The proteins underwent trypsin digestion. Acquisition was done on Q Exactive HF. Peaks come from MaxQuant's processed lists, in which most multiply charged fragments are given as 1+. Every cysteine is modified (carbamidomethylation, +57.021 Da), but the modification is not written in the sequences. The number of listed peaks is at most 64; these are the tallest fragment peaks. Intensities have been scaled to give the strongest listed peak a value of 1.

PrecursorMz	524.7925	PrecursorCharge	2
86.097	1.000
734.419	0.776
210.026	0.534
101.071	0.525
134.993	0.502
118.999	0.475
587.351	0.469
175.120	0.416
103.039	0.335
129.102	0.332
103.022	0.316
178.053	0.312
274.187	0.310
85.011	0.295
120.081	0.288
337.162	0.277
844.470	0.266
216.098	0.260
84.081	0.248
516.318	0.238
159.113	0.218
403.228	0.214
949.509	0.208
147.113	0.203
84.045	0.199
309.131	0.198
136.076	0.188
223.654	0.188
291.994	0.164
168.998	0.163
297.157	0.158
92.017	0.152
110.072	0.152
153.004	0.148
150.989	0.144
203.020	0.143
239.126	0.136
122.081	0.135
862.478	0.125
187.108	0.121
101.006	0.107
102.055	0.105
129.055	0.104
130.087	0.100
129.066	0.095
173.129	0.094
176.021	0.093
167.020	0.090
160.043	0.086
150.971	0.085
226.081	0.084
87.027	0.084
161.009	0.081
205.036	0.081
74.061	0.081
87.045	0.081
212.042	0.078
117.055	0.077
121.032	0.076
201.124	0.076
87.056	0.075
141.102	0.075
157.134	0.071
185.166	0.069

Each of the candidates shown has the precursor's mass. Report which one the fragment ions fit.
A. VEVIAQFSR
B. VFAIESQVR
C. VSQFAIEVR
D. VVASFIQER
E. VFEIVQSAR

Choose C, VSQFAIEVR. b and y ions matched to peaks: 2 for A, 3 for B, 9 for C, 2 for D and 2 for E.

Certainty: almost certain
Identified fragments:
  175.120 y1
  274.187 y2
  403.228 y3
  516.318 y4
  587.351 y5
  734.419 y6
  862.478 y7
  949.509 y8
  187.108 b2
  844.470 y7-H2O
  297.157 b3-H2O
  159.113 a2
  84.045 E-H2O immonium
  86.097 L/I immonium
  101.071 Q immonium
  102.055 E immonium
  120.081 F immonium